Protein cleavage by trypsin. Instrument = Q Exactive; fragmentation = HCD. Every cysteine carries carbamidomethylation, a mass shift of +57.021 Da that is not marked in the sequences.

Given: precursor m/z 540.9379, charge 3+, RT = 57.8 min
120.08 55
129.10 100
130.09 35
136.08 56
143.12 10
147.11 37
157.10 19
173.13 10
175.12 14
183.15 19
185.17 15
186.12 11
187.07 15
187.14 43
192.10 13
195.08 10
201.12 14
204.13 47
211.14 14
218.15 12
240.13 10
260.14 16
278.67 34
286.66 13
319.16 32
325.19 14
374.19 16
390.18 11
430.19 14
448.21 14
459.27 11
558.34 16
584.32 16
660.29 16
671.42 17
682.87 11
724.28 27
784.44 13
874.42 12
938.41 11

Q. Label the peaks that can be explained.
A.
* 147.11 = y1 +K
* 204.13 = y2 +G
* 319.16 = y3 +N[Deamidated]
* 448.21 = y4 +E
* 724.28 = y6 +EM[Oxidation]
* 938.41 = y8 +TI
* 260.14 = b2 +MK
* 374.19 = b3 +N
* 584.32 = b5 +PI
* 784.44 = b7 +VT
* 129.10 = y1-H2O
* 130.09 = y1-NH3
* 186.12 = y2-H2O
* 430.19 = y4-H2O
* 660.29 = y6-CH4SO
* 325.19 = int NPI

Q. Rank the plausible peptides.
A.
1. MKNPIVTIEM[Oxidation]EN[Deamidated]GK [firm]

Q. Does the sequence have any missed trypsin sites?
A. Missed sites: 1, after K2.